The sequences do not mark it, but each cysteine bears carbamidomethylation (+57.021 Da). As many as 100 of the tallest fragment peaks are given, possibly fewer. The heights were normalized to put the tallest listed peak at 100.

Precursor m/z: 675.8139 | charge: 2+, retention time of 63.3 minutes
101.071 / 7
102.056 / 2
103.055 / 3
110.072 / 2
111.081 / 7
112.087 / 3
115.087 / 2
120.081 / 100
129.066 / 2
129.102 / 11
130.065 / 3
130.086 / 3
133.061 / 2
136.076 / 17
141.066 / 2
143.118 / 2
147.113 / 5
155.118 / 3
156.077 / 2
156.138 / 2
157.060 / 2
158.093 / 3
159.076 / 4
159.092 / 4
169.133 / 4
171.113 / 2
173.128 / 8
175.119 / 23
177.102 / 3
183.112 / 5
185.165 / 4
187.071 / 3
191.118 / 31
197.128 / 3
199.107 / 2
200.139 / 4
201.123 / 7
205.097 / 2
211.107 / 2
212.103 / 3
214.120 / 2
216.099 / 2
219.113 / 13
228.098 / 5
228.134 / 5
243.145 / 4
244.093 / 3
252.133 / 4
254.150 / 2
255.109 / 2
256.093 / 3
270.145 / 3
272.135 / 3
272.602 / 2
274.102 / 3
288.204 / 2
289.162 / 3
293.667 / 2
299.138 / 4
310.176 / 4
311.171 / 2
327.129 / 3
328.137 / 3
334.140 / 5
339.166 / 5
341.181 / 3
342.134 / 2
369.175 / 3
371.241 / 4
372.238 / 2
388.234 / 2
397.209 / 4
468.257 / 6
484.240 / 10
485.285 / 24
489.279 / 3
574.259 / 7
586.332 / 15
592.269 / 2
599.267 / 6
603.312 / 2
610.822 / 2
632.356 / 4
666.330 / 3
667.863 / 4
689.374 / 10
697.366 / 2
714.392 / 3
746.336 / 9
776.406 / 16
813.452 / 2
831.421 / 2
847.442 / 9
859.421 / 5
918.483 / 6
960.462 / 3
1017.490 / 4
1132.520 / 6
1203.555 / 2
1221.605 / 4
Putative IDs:
1. FADGTLFDSSYK (firm, 99%)
Modifications: none | Formula: C62H87N13O21 | Calculated mass: 1349.6139 Da | Share of listed intensity explained: 43% | Cleavages seen: 11 of 11 | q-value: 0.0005 | Source protein: Photosynthetic NDH subunit of lumenal location 4, chloroplastic (PNSL4, Q9SCY3) | Location: 123-134 | Taxon: Arabidopsis thaliana | Order not shown by the fragments: none
Fragment matches: immonium F (120.081) | y1-H2O (129.102) | y1-NH3 (130.086) | immonium Y (136.076) | y1 (147.113) | a2 (191.118) | b2 (219.113) | ADG internal (244.093) | DGT-H2O internal (256.093) | DGT internal (274.102) | y2 (310.176) | b3 (334.140) | y3 (397.209) | y4 (484.240) | y5 (599.267) | y6 (746.336) | y7 (859.421) | y8 (960.462) | y9 (1017.490) | y10 (1132.520) | y11 (1203.555)

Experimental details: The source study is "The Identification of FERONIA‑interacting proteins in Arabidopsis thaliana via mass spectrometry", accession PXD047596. Source species: Arabidopsis thaliana. Proteins were cut into peptides with trypsin. MS/MS on Q Exactive HF-X, fragmentation by HCD.